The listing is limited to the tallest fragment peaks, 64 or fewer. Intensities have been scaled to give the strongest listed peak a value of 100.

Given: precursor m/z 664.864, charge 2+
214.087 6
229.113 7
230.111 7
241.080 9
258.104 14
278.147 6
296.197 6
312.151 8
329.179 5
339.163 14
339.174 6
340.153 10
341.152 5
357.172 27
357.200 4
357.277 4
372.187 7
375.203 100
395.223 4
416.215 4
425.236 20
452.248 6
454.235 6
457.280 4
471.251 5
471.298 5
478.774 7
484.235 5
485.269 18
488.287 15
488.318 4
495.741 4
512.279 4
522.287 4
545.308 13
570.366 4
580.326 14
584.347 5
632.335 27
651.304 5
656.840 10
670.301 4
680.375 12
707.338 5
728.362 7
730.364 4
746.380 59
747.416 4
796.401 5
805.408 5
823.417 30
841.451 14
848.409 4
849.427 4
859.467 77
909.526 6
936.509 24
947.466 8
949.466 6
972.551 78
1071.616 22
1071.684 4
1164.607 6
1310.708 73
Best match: QEVILNSGIPMK (confidence 99%)
Modified residues: none; Molecular formula: C58H101N15O18S; Share of listed intensity explained: 65%; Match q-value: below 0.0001; Order taken from the database: Q1-E2, M11-K12
Fragment ions:
214.087 6 [none]
229.113 7 [none]
230.111 7 [a2]
241.080 9 [b2-NH3]
258.104 14 [b2]
278.147 6 [y2]
296.197 6 [none]
312.151 8 [none]
329.179 5 [a3]
339.163 14 [b3-H2O]
339.174 6 [none]
340.153 10 [b3-NH3]
341.152 5 [none]
357.172 27 [b3]
357.200 4 [none]
357.277 4 [none]
372.187 7 [internal LNSG]
375.203 100 [y3]
395.223 4 [none]
416.215 4 [none]
425.236 20 [none]
452.248 6 [b4-H2O]
454.235 6 [none]
457.280 4 [none]
471.251 5 [y4-NH3]
471.298 5 [none]
478.774 7 [none]
484.235 5 [none]
485.269 18 [none]
488.287 15 [y4]
488.318 4 [none]
495.741 4 [none]
512.279 4 [none]
522.287 4 [none]
545.308 13 [y5]
570.366 4 [none]
580.326 14 [none]
584.347 5 [none]
632.335 27 [y6]
651.304 5 [none]
656.840 10 [none]
670.301 4 [none]
680.375 12 [none]
707.338 5 [none]
728.362 7 [y7-H2O]
730.364 4 [none]
746.380 59 [y7]
747.416 4 [none]
796.401 5 [none]
805.408 5 [none]
823.417 30 [b8-H2O]
841.451 14 [b8]
848.409 4 [none]
849.427 4 [none]
859.467 77 [y8]
909.526 6 [none]
936.509 24 [b9-H2O]
947.466 8 [none]
949.466 6 [none]
972.551 78 [y9]
1071.616 22 [y10]
1071.684 4 [none]
1164.607 6 [b11-H2O]
1310.708 73 [none]

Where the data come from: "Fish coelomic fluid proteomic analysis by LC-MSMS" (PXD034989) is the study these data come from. Proteins were proteolysed with trypsin. Note that the instrument was timsTOF Pro.